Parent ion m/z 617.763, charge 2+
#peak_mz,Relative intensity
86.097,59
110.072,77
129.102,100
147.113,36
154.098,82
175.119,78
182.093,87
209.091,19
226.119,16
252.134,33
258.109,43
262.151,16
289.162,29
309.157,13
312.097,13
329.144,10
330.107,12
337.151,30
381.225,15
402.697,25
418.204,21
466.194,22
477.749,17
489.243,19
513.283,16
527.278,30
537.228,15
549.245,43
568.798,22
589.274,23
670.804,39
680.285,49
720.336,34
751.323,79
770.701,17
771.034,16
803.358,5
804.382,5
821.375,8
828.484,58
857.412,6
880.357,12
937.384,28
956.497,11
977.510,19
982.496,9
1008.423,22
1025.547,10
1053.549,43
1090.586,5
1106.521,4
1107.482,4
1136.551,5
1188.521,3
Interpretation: EPAGEAMMENR
Reliability: 0.99
Other contenders: -
Molecular formula: C48H79N15O19S2
Intensity explained: 34%
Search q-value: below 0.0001
Organism: Mus musculus
Stretches of unproven order: E1-P2
Marked peaks:
751.323 y6+
175.119 y1+
680.285 y5+
258.109 int AGE
549.245 y4+
337.151 b4-H2O+
289.162 y2+
937.384 y8+
1008.423 y9+
466.194 b5-H2O+
418.204 y3+
209.091 b2-H2O+
226.119 int PAG
537.228 b6-H2O+
880.357 y7+
329.144 int AGEA

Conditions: The material is from Mus musculus. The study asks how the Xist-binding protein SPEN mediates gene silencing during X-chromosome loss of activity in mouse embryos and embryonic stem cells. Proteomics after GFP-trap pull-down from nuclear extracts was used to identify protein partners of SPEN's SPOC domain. Protein digestion was performed with trypsin. Spectra from Q Exactive HF-X, fragmentation method HCD.